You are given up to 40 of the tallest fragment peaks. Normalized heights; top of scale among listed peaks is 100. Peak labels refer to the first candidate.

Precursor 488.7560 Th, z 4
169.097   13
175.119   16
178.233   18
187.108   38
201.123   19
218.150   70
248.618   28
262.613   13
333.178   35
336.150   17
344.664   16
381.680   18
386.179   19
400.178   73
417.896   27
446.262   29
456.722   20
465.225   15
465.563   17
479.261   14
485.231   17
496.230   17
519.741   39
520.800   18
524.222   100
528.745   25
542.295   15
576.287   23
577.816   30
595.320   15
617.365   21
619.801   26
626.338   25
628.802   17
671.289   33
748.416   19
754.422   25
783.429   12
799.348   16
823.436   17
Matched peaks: b4 (524.222) | b6^2+ (400.178) | y2 (218.150) | b9-18^2+ (519.741) | y3 (333.178) | b5 (671.289) | y4 (446.262) | b11-18^2+ (619.801) | b9^2+ (528.745) | b10-18^2+ (576.287) | b7^2+ (456.722) | y2-17 (201.123) | b12^3+ isotope (465.563) | b11^2+ (628.802) | b5^2+ (336.150) | b8^2+ (485.231) | a4 (496.230) | b6 (799.348) | b12^3+ (465.225) | internal-HLLN(+0.98) (479.261) | b4^2+ (262.613) | y7 (783.429)
Suggested sequence: DRDHFQLGSLSHLLN(+0.98)AK
Estimated probability: 99%
Formula: C85H134N26O27
Calculated mass: 1950.9912 Da
Precursor mass error: +1.9 ppm
Bond coverage: 12 of 16
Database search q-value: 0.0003
Protein match: AP-3 complex subunit beta-2 (Ap3b2, Q9JME5)
Position in protein: 618-634
Taxon: Mus musculus
Order not shown by the fragments: D1-H4, A16-K17

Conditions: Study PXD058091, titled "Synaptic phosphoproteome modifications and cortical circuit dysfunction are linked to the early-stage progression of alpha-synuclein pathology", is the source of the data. Derived from Mus musculus. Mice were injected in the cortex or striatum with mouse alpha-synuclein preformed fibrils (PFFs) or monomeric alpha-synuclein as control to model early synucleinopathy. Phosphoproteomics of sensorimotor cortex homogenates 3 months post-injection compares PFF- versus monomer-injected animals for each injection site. For digestion, trypsin was used. MS instrument: Orbitrap Fusion Lumos | fragmentation: HCD.